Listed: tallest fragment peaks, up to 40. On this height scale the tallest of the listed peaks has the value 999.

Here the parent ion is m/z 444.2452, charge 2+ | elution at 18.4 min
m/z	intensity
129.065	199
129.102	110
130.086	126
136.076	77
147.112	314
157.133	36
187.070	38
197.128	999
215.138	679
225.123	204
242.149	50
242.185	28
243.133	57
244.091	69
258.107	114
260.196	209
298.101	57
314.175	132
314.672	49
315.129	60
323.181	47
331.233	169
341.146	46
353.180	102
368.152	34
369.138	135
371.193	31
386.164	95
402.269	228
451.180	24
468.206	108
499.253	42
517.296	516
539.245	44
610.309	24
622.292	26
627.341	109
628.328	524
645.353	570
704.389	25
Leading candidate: EIQDAALK - very strong
Modifications: none
Formula: C38H66N10O14
Calculated monoisotopic mass: 886.4760 Da
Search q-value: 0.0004
From protein: Probable medium-chain specific acyl-CoA dehydrogenase 10, mitochondrial (acdh-10, Q22347)
Residues: 37-44
Species: Caenorhabditis elegans
Measured neutral mass: 886.476 Da
Order not shown by the fragments: E1-I2
What each peak is: 147.112 = y1, 260.196 = y2, 331.233 = y3, 402.269 = y4, 517.296 = y5, 645.353 = y6, 323.181 = y6^2, 243.133 = b2, 371.193 = b3, 129.102 = y1-H2O, 130.086 = y1-NH3, 242.185 = y2-H2O, 627.341 = y6-H2O, 628.328 = y6-NH3, 314.175 = y6-H2O^2, 225.123 = b2-H2O, 353.180 = b3-H2O, 468.206 = b4-H2O, 539.245 = b5-H2O, 215.138 = a2, 187.070 = int DA, 242.149 = int IQ, 244.091 = int QD, 258.107 = int DAA, 315.129 = int QDA, 386.164 = int QDAA

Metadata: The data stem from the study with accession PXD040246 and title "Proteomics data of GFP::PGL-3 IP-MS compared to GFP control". The specimen is from Caenorhabditis elegans. The sample: material: embryos; treatment: heat stress (26 °C); extract: GFP-Trap immunoprecipitation. For digestion, trypsin was used. Spectra from Orbitrap Exploris 480, fragmentation method HCD.